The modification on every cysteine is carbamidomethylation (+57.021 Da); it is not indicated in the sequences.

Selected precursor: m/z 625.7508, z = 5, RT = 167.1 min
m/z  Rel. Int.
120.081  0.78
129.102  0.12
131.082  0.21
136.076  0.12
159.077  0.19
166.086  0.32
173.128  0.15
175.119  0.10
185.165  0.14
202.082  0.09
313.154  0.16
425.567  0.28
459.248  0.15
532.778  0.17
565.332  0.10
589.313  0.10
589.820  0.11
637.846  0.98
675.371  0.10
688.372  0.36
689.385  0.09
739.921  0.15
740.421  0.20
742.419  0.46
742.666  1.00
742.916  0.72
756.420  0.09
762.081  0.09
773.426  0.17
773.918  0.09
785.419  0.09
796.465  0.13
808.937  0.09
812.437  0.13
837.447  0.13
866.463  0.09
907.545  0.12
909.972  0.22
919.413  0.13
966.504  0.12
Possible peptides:
- ASPQLREAVLKLSDAGITPLFLTRQEDR [0.90]
Calculated monoisotopic mass: 3123.7040 Da
Mass error: +4.3 ppm
From protein: Collagen alpha-3(VI) chain (COL6A3, P12111)
Protein's organism: Homo sapiens
Residues whose order the peaks leave open: A1-S2, P3-L12, G16-I17, P19-L20, L22-D27
Marked peaks:
m/z 637.846: y10 2+
m/z 120.081: immonium F
m/z 688.372: y11 2+
m/z 425.567: y10 3+
m/z 909.972: y16 2+
m/z 131.082: a2
m/z 159.077: b2
m/z 773.426: y13 2+
m/z 532.778: y8 2+
m/z 313.154: internal-SPQ
m/z 459.248: y7 2+
m/z 175.119: y1
m/z 808.937: y14 2+
m/z 866.463: y15 2+

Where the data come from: This sample is of Homo sapiens origin. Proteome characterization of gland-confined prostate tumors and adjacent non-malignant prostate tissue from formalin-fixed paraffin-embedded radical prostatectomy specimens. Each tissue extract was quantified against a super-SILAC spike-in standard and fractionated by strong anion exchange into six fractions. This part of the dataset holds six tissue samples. Conditions of this sample: material: FFPE prostate tissue; extract: whole cell protein extract; method: super-SILAC spike-in, SAX fractionation, Q Exactive. Cleavage enzyme: trypsin. Precursors were fragmented using HCD.